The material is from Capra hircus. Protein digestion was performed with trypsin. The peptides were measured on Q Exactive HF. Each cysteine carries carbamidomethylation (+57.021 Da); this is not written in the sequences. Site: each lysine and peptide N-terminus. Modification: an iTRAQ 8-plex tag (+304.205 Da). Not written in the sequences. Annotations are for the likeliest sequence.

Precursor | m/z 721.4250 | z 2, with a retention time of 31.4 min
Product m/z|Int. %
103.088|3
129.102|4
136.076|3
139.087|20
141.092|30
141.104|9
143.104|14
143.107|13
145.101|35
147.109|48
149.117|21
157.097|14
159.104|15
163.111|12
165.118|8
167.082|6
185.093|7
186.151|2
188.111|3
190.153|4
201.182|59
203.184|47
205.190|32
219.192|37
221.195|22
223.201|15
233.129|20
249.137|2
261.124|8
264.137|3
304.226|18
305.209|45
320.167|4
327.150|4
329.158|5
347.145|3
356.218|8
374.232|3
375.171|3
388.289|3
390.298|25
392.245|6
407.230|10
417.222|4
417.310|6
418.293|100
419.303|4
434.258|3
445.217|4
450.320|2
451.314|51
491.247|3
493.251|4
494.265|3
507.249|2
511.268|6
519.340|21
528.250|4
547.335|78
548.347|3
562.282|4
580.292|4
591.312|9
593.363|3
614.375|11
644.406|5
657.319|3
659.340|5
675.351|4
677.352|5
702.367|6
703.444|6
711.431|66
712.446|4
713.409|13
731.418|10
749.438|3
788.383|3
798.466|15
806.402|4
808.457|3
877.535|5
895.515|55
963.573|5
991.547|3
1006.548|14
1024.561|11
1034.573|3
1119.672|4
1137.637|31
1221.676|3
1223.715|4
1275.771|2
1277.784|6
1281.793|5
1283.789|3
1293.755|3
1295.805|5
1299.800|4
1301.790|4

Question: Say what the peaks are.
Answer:
- y_1, 451.314
- y_2, 614.375
- y_3, 711.431
- y_4, 798.466
- y_5, 895.515
- y_6, 1024.561
- b_1, 418.293
- b_2, 547.335
- b_4, 731.418
- b_6, 991.547
- y_6-H2O, 1006.548
- b_4-H2O, 713.409
- a_1, 390.298
- a_2, 519.340
- Imm-Y, 136.076
- tag ion, 305.209

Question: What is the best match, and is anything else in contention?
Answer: IEPSPYK
Match confidence: very strong, 99%
Not ruled out: -

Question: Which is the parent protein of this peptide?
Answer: Transmembrane 9 superfamily member (TM9SF2, A0A452E1Y6), residues 103 to 109 (shared; other genes: 2).